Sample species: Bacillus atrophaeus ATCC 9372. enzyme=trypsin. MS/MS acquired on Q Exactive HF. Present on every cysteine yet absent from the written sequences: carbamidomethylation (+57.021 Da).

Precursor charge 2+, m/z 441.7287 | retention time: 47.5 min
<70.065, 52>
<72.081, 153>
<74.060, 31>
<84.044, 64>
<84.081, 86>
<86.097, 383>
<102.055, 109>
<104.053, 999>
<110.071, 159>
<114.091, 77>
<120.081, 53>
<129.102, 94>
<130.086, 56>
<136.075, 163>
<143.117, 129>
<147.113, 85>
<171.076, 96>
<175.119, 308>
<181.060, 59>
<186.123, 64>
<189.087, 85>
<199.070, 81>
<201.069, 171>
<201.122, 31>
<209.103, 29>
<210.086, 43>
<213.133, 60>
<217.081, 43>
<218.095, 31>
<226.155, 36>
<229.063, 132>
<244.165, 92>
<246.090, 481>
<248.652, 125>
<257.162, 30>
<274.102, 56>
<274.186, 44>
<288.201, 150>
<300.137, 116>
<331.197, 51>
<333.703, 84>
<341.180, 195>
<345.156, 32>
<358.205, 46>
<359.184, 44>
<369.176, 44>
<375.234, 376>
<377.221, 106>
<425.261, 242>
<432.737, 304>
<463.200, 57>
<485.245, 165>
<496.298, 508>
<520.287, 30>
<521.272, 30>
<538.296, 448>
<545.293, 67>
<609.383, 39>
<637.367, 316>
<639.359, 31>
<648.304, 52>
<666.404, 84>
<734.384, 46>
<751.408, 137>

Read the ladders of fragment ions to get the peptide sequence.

With m/z 441.7287 and charge 2+, the precursor has a neutral mass of 881.443 Da.

y ions read from the C-terminal end; the starting point is water plus a proton (19.018):
y1 175.119: +156.101 = R
y2 274.186: +99.067 = V
y3 375.234: +101.048 = T
y4 538.296: +163.062 = Y
y5 637.367: +99.071 = V
y6 751.408: +114.041 = N
Subtract the last y ion from the whole peptide (MH+): 131.04 = M

Starting from a proton (1.007), the b series reads from the N-terminus:
b2 246.090: +245.083 = a gap consistent with M + N
b3 345.156: +99.066 = V

Answer: the peptide is MNVYTVR, with calculated mass 881.443 Da.

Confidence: 99%
What each peak is:
72.08 → immonium V
74.06 → immonium T
104.05 → immonium M
136.08 → immonium Y
175.12 → y1
201.12 → internal TV
218.10 → a2
229.06 → b2-NH3
246.09 → b2
257.16 → y2-NH3
274.19 → y2
345.16 → b3
358.21 → y3-NH3
375.23 → y3
520.29 → y4-H2O
521.27 → y4-NH3
538.30 → y4
637.37 → y5
734.38 → y6-NH3
751.41 → y6
Probable co-eluting peptide: NRVDYMDVSPK, 3+, precursor 441.88. Ions: y1 147.11, y2 244.17, y3 331.20, b4 485.25, y5 545.29, b5 648.30